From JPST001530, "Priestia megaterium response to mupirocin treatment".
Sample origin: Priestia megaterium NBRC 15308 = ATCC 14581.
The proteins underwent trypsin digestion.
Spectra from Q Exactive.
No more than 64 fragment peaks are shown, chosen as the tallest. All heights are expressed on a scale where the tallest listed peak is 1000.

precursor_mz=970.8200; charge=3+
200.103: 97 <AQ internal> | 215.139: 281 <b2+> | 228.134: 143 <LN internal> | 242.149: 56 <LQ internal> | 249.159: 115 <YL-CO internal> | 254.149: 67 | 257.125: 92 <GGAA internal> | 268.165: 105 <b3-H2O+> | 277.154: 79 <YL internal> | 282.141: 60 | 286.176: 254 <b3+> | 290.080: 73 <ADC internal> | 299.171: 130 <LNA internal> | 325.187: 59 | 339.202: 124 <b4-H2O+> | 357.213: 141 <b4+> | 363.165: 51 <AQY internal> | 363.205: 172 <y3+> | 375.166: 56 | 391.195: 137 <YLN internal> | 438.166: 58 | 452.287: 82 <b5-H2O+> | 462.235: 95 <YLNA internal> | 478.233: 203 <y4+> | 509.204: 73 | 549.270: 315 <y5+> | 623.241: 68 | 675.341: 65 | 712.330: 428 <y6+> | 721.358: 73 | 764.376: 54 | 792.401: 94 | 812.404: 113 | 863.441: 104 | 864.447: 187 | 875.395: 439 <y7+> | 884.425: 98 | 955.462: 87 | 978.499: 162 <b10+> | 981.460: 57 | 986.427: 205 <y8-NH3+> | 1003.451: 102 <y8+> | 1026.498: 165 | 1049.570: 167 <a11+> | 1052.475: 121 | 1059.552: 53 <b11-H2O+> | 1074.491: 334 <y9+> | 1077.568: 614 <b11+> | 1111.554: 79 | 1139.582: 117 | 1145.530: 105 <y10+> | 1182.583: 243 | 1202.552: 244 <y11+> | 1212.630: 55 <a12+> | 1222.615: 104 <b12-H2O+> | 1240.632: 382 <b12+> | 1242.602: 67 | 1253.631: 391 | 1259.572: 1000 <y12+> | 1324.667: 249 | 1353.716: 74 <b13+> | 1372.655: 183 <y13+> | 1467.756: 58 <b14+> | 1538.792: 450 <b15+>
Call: TLAALQEHGGVYLNAIGGAAQYYADCIK [high, 99%]
Modifications: none
Precursor error: -0.0 ppm
Explained intensity: 74%
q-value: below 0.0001
Taxon: Priestia megaterium
Precursor neutral mass: 2909.438 Da
Order taken from the database: T1-L2, L5-G10, C26-K28